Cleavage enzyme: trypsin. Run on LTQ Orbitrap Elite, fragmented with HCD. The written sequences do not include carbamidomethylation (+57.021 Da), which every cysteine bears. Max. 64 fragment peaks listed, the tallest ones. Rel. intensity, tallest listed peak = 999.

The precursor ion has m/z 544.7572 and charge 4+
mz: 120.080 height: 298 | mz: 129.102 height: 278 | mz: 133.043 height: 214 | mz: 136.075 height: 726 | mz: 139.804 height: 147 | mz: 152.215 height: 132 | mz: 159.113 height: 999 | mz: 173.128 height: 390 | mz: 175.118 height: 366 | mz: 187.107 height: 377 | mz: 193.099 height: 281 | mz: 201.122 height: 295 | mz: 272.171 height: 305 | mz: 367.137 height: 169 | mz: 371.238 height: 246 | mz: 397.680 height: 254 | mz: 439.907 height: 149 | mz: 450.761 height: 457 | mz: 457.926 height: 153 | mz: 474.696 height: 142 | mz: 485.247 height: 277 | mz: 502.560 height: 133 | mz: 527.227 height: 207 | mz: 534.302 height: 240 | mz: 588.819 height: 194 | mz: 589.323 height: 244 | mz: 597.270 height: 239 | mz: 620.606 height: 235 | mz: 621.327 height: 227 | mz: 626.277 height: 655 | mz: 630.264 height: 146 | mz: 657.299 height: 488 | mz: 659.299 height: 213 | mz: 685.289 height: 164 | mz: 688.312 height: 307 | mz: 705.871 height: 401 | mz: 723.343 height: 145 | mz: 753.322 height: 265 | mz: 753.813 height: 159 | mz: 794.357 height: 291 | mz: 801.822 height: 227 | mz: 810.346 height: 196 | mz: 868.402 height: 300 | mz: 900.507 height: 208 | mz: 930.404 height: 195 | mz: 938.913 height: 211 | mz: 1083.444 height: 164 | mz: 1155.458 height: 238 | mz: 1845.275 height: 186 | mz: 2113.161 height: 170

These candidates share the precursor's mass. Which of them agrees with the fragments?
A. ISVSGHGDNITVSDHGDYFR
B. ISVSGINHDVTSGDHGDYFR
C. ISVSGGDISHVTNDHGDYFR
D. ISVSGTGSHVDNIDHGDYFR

Select B (ISVSGINHDVTSGDHGDYFR). Count the b and y ions that match: 11 for A, 14 for B, 11 for C and 11 for D.

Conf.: 99%
Peak assignments:
120.080 → imm(F)
136.075 → imm(Y)
159.113 → internal SV-CO
173.128 → a2
175.118 → y1
187.107 → internal SV
201.122 → b2
367.137 → internal NHD
397.680 → y6++
474.696 → y8-H2O++
485.247 → y3
527.227 → y9++
597.270 → y16+++
626.277 → y17+++
657.299 → y5
659.299 → y18+++
688.312 → y19+++
753.322 → y13++
794.357 → y6
801.822 → y14-NH3++
810.346 → y14++
930.404 → y17-NH3++
938.913 → y17++